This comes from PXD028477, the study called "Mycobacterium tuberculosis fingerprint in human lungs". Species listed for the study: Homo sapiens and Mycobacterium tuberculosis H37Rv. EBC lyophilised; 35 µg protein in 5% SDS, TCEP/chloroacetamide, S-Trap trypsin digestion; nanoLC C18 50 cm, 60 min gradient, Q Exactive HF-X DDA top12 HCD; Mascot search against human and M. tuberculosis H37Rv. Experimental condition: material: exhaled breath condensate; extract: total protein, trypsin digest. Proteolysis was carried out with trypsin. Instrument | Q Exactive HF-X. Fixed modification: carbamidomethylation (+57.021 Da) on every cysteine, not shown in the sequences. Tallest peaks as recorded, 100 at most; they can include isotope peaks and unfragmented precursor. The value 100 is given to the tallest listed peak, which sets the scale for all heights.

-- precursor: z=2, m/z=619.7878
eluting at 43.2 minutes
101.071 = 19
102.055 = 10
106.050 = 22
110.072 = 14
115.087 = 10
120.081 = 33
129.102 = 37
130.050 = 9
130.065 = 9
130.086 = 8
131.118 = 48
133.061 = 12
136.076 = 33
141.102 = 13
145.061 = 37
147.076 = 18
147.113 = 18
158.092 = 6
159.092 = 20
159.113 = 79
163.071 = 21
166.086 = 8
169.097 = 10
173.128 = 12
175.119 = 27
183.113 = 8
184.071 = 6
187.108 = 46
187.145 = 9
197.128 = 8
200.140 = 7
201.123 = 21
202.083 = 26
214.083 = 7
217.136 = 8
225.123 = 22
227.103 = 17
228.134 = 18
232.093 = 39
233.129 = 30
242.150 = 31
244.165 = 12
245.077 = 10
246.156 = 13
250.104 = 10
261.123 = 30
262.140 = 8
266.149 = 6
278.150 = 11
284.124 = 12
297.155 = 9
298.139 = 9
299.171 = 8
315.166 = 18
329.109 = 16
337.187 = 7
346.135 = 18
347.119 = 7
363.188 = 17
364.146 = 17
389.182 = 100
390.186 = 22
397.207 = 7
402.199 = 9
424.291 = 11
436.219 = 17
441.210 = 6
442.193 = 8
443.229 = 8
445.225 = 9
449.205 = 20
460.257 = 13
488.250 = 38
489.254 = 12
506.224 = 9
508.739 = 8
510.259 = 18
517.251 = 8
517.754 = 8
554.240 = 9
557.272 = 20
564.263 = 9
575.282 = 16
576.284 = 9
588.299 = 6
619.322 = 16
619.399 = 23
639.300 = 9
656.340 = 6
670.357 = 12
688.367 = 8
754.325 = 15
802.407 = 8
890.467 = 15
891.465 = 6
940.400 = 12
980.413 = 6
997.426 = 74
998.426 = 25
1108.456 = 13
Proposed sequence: LQGWDEFTDK
Confidence in the match: almost certain
Molecular formula: C56H79N13O19; Error: -0.4 ppm; Intensity explained: 24%; Bond coverage: 8 of 9; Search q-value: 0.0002; Source protein: S-adenosylmethionine-dependent methyltransferase UmaA (umaA, Q6MX39); Position in protein: 119-128; Organism: Mycobacterium tuberculosis; Measured neutral mass: 1237.561 Da; Order not fixed by the main ion series: L1-Q2
Fragment assignments: 101.071 Imm-Q, 102.055 Imm-E, 120.081 Imm-F, 129.102 y1-H2O, 130.086 y1-NH3, 147.113 y1, 159.092 Imm-W, 225.123 b2-NH3, 242.150 b2, 262.140 y2, 299.171 b3, 363.188 y3, 510.259 y4, 554.240 y9-H2O++, 639.300 y5, 754.325 y6, 940.400 y7, 997.426 y8, 998.426 y8 iso1, 1108.456 y9-NH3